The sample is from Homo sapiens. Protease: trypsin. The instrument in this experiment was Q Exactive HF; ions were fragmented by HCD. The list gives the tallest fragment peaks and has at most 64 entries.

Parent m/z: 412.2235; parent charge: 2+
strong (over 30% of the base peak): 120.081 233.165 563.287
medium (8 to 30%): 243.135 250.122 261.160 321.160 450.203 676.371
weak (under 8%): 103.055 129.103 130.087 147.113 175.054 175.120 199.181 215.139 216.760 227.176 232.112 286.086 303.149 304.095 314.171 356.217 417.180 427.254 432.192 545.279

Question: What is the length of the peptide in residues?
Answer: Length: 7 residues.

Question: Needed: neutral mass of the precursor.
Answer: 822.432 Da, where the mass equals 2 times (m/z − 1.00728).

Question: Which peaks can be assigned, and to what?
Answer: 147.113 y1, 250.122 y2, 321.160 y3, 450.203 y4, 563.287 y5, 676.371 y6, 261.160 b2, 129.103 y1-H2O, 130.087 y1-NH3, 232.112 y2-H2O, 303.149 y3-H2O, 432.192 y4-H2O, 545.279 y5-H2O, 233.165 a2, 175.054 int(AC), 199.181 int(LL-CO), 215.139 int(LE-CO), 227.176 int(LL), 243.135 int(LE), 286.086 int(EAC-H2O), 304.095 int(EAC), 314.171 int(LEA), 356.217 int(LLE), 417.180 int(LEAC), 427.254 int(LLEA), 120.081 F immonium

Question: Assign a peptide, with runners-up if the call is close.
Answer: {"FLLEACK": "high, 99%"}

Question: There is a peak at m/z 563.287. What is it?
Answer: m/z 563.287, ion y5, the last 5 residues (LEACK), charge 1+.